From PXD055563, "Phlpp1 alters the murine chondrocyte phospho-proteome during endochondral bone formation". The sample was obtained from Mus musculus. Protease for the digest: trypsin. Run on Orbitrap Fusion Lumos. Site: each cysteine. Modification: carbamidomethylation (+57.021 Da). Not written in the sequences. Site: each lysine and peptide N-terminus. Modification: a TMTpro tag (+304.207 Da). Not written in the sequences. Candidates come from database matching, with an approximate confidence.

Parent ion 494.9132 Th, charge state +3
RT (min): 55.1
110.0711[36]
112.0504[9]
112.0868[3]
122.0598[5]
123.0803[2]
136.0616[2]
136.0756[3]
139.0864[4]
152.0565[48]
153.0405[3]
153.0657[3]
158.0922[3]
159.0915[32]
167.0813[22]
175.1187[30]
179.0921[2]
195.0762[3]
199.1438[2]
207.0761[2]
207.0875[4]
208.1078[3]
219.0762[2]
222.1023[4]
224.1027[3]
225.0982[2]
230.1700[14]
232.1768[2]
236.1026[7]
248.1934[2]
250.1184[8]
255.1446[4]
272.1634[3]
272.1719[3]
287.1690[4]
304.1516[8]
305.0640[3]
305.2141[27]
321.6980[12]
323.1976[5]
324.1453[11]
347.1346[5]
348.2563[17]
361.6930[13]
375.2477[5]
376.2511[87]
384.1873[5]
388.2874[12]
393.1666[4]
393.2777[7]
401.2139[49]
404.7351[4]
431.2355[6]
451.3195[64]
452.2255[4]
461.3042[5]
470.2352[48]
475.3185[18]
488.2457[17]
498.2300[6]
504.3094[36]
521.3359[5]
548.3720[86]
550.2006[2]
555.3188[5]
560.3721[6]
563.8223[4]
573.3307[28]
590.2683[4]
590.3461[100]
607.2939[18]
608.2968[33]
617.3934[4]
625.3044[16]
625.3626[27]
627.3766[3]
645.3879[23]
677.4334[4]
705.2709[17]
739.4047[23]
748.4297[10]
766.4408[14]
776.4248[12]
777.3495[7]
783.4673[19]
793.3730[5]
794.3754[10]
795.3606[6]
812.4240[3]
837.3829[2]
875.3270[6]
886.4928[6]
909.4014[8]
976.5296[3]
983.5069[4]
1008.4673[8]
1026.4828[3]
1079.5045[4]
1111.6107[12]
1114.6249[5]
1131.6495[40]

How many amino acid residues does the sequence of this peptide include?
Length: 7 residues.

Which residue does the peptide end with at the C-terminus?
Lysine, i.e. K.

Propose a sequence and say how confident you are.
1) AQS(ph)PS(ph)PK, 0.99

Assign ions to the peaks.
ion	m/z
cleaved tag	305.2141
a1+	348.2563
b1+	376.2511
y1+	451.3195
b2+	504.3094
y2+	548.3720
b3-H3PO4+	573.3307
y3-H3PO4+	617.3934
y4+	812.4240
b5-H3PO4+	837.3829